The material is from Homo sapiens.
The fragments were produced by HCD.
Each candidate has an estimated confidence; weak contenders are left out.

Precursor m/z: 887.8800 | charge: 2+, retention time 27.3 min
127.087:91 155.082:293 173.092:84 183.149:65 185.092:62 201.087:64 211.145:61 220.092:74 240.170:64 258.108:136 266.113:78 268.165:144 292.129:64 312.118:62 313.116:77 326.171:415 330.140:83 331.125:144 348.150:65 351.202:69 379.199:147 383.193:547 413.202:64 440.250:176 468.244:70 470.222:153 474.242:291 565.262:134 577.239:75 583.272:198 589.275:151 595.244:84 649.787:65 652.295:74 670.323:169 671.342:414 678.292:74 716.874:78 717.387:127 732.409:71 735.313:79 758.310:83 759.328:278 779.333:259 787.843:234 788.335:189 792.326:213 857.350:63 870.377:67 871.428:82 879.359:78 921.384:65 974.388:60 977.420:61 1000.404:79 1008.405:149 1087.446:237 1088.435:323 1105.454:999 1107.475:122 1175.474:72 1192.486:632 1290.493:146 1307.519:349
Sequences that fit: {"AEGPLDSPSEGHSYQNS": "99%"}
Modifications: none | Formula: C73H107N21O31 | Theoretical neutral mass: 1773.7442 Da | Precursor mass error: +0.7 ppm | Share of listed intensity explained: 70% | From protein: ADP-ribosylation factor GTPase-activating protein 1 (ARFGAP1, Q8N6T3) | Location: 298-314 | Species: Homo sapiens | Observed mass: 1773.745 Da | Residues the ladder does not order: A1-E2, P4-L5, S9-E10, H12-Y14, N16-S17
Peak identities: 127.087 = internal GP-CO | 155.082 = internal GP | 173.092 = a2 | 183.149 = internal PL-CO | 185.092 = internal SP | 201.087 = b2 | 211.145 = internal PL | 220.092 = y2 | 258.108 = b3 | 268.165 = internal GPL | 292.129 = internal YQ | 326.171 = internal PLD | 330.140 = y3-H2O | 331.125 = y3-NH3 | 348.150 = y3 | 383.193 = internal GPLD | 413.202 = internal PLDS | 440.250 = a5 | 468.244 = b5 | 565.262 = b6-H2O | 583.272 = b6 | 595.244 = internal PSEGHS | 652.295 = b7-H2O | 735.313 = y6 | 759.328 = y14^2+ | 779.333 = y15-NH3^2+ | 787.843 = y15^2+ | 792.326 = y7 | 879.359 = parent-NH3^2+ | 1008.405 = y9 | 1087.446 = y10-H2O | 1088.435 = y10-NH3 | 1105.454 = y10 | 1192.486 = y11 | 1290.493 = y12-NH3 | 1307.519 = y12